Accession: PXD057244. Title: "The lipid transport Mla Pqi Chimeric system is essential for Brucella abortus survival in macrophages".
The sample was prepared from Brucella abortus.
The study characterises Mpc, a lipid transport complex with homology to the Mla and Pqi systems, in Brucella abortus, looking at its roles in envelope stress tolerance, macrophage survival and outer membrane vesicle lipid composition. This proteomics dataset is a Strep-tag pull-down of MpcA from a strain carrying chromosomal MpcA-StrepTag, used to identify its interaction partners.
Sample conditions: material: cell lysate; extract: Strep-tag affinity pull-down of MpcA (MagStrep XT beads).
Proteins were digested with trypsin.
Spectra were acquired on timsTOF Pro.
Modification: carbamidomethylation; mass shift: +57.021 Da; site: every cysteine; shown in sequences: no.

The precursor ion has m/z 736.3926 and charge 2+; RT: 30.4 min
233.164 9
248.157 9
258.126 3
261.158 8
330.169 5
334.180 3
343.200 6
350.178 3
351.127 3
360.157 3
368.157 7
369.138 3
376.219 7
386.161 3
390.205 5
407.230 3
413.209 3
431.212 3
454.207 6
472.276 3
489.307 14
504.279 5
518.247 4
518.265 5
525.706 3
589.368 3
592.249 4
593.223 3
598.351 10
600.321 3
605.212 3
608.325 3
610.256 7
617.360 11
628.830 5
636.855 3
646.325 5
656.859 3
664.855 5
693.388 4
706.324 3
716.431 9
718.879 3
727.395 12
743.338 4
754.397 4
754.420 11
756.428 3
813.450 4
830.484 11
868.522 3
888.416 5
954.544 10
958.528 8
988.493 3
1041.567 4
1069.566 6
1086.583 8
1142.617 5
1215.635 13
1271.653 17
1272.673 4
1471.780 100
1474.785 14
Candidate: SIETSSIHLDTIR [99%]
Mods: none
Theoretical neutral mass: 1470.7678 Da
Explained intensity: 41%
Bonds covered: 7 of 12
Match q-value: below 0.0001
Protein: Na/Pi-cotransporter family protein (BruAb1_1476, Q57C30)
Measured neutral mass: 1470.771 Da
What each peak is: b3 (330.169); b4-18 (413.209); b4 (431.212); y4 (504.279); b5 (518.247); y5 (617.360); precursor-18(2+) (727.395); y6 (754.420); y8 (954.544); y9 (1041.567); y10 (1142.617); y11 (1271.653); precursor (1471.780)